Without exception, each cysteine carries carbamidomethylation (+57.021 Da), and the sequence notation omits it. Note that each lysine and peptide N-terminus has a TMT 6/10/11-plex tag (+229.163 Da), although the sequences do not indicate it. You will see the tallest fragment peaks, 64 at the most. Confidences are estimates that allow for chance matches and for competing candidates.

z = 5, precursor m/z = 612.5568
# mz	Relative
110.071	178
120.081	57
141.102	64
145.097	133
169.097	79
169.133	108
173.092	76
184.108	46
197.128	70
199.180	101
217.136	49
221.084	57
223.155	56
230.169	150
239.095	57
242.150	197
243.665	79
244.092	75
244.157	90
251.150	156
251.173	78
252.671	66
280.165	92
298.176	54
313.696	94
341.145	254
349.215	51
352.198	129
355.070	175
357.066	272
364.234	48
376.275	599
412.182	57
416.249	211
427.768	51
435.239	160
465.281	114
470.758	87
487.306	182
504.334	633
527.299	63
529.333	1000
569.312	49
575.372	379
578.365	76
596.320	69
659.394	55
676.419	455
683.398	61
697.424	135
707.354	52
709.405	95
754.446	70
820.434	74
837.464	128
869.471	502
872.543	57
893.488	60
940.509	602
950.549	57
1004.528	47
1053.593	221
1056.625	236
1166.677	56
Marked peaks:
  529.33 b2
  504.33 y2
  940.51 b7
  376.28 y1
  869.47 b6
  676.42 y4
  575.37 y3
  341.15 int PAGD
  1056.63 y8
  1053.59 b8
  416.25 b1
  242.15 int LQ
  487.31 y2-NH3
  110.07 immonium H
  251.15 int IH
  230.17 whole tag
  697.42 b4
  145.10 int TA-CO
  352.20 int TIH
  465.28 int ITIH
  169.13 int PV-CO
  280.17 int LPS-H2O
  244.16 y2-NH3++
  169.10 int PA
  173.09 int TA
  244.09 int AGD
  754.45 b5
  197.13 int PV
  252.67 y2++
  141.10 int PA-CO
  872.54 y6
  412.18 int PAGDA
  223.16 int IH-CO
  1166.68 b9
  659.39 y4-NH3
  298.18 int LPS
  427.77 y6-H2O++
  364.23 int IHL
Top hit: WLPAGDALLQMITIHLPSPVTAQK (0.99)
Mods: only the fixed ones
Monoisotopic mass: 3057.7455 Da
Source protein: Elongation factor 2 (Eef2, P58252)
Protein positions: 343-366
Protein's organism: Mus musculus
Neutral mass: 3057.748 Da

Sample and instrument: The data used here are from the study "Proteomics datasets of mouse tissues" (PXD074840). organism=Mus musculus. Conditions of this sample: strain: C57BL/6N; sex: male and female mixed in TMT set. The proteins had been digested by trypsin. Acquired on Orbitrap Exploris 240 with HCD.